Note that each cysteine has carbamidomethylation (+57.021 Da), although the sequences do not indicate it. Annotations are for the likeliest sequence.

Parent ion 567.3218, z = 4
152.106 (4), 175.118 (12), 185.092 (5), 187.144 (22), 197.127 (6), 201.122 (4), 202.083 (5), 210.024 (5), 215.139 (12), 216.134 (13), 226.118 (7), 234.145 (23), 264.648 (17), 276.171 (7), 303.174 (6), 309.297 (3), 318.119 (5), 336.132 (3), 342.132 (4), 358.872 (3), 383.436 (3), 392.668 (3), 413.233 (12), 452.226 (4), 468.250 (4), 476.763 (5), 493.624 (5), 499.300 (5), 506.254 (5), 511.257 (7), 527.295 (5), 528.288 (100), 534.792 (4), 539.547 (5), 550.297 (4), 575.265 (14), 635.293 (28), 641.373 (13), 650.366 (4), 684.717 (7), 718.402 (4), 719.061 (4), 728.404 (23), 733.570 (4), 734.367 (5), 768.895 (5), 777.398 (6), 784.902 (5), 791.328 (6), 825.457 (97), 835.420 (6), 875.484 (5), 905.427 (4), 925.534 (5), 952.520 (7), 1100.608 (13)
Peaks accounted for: 175.12 [y1 +R], 303.17 [y2 +Q], 528.29 [y4 +PQ], 264.65 [y4^2+], 641.37 [y5 +L], 728.40 [y6 +S], 825.46 [y7 +P], 413.23 [y7^2+], 1100.61 [y9 +FK], 718.40 [y12^2+ +HVV], 875.48 [y15^2+ +DKA], 684.72 [y18^3+ +SSK], 215.14 [b2 +LT], 511.26 [y4-17], 197.13 [b2-18], 187.14 [a2], 185.09 [internal PS], 201.12 [internal SL], 216.13 [internal SK], 226.12 [internal PQ], 276.17 [internal FK], 452.23 [internal DKAH]
Plausible peptides:
- LTSSKDKAHVVFKPSLPQQR (99%)
Modified residues: none; Theoretical neutral mass: 2265.2593 Da; Cleavages seen: 10 of 19; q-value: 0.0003; Observed mass: 2265.258 Da

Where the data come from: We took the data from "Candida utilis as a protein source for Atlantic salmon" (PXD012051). The sample was taken from Salmo salar. Experimental condition: material: blood plasma. Proteins were cut into peptides with trypsin. The data come from Q Exactive.